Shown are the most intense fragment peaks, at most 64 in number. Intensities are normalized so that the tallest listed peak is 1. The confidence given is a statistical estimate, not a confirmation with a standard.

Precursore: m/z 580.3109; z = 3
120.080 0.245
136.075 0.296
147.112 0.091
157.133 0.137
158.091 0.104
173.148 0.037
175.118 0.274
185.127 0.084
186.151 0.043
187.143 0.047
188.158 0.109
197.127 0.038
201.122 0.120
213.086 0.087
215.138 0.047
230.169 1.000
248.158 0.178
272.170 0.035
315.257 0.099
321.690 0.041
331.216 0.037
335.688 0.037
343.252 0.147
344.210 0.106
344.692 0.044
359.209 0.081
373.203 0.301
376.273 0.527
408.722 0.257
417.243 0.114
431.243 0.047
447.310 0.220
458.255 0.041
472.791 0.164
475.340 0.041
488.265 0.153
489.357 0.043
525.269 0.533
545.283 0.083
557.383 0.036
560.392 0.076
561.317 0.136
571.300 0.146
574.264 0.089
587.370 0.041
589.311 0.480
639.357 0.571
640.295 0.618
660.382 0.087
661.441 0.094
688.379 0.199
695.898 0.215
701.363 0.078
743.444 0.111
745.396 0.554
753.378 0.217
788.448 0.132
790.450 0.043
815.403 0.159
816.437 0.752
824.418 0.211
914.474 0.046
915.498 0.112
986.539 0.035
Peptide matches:
  [TMT6plex]-NSGTVGAVALDC[Methylthio]K[TMT6plex] (prob. 0.99)
Molecular formula: C67[13C]8H129N17[15N]2O23S2; Theoretical neutral mass: 1737.9159 Da; Intensity explained: 55%; Bond coverage: 12 of 12; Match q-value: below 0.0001; Protein match: Isoaspartyl peptidase/L-asparaginase (Asrgl1, Q8VI04); Location: 188-200; Observed mass: 1737.911 Da
Marked peaks:
m/z 230.169: whole tag
m/z 816.437: b7
m/z 640.295: y3
m/z 745.396: b6
m/z 525.269: y2
m/z 376.273: y1
m/z 589.311: b4
m/z 753.378: y4
m/z 824.418: y5
m/z 688.379: b5
m/z 488.265: b3
m/z 571.300: b4-H2O
m/z 157.133: AL-CO internal
m/z 561.317: a4
m/z 201.122: TV internal
m/z 915.498: b8
m/z 344.210: b1
m/z 660.382: a5
m/z 185.127: AL internal
m/z 431.243: b2
m/z 986.539: b9

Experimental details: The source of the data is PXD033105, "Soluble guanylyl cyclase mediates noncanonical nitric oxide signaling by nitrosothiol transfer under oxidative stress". The study covers Mus musculus and Rattus norvegicus. The study asks how soluble guanylyl cyclase (GC1) alpha subunit transfers nitrosothiols to other proteins (transnitrosation) under oxidative stress, including to oxidized thioredoxin 1 and RhoA. Cysteine S-nitrosation targets were identified by TMT-labelled quantitative proteomics with biotin-switch enrichment of modified peptides. Proteins were cut into peptides with trypsin. Recorded on Q Exactive HF.